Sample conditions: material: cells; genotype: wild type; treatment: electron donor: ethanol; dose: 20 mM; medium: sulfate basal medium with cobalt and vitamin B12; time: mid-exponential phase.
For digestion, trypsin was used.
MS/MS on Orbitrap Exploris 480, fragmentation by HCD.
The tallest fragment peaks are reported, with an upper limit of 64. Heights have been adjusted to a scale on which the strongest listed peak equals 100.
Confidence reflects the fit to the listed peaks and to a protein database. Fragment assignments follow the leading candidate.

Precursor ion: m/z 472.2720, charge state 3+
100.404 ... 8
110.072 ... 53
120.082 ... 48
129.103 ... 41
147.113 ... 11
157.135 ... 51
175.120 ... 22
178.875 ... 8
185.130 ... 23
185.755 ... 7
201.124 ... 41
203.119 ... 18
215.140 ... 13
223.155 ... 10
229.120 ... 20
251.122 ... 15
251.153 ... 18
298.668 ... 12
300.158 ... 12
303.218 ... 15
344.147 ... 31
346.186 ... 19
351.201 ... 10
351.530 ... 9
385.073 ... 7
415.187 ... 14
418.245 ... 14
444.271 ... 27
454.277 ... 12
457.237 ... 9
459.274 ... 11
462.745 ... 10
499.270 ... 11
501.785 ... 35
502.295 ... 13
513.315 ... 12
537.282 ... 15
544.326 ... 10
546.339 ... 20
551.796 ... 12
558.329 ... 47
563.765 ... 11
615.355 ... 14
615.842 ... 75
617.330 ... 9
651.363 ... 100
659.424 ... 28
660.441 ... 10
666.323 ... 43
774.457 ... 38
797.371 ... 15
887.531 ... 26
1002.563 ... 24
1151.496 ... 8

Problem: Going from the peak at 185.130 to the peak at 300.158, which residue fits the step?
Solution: Here the gap is 115.028, a match for aspartate (D) with its residue mass of 115.027.

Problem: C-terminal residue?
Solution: Lysine, written K.

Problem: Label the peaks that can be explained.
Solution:
  147.113 y1 +K
  303.218 y2 +R
  418.245 y3 +D
  546.339 y4 +K
  659.424 y5 +L
  774.457 y6 +D
  887.531 y7 +L
  444.271 y7^2
  1002.563 y8 +D
  501.785 y8^2
  558.329 y9^2 +L
  615.842 y10^2 +D
  651.363 y11^2 +A
  185.130 b2 +LA
  300.158 b3 +D
  129.103 y1-H2O
  157.135 a2
  201.124 internal DL-CO
  229.120 internal DL
  344.147 internal DLD
  415.187 internal ADLD
  513.315 internal LKDR

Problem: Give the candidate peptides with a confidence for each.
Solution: LADLDLDLKDRK [firm]

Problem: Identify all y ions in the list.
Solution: y1, y2, y3, y4, y5, y6, y7, y8, y9, y10 and y11.

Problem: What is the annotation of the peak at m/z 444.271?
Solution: Assignment for m/z 444.271: y7^2, i.e. the last 7 residues (LDLKDRK), charge 2+.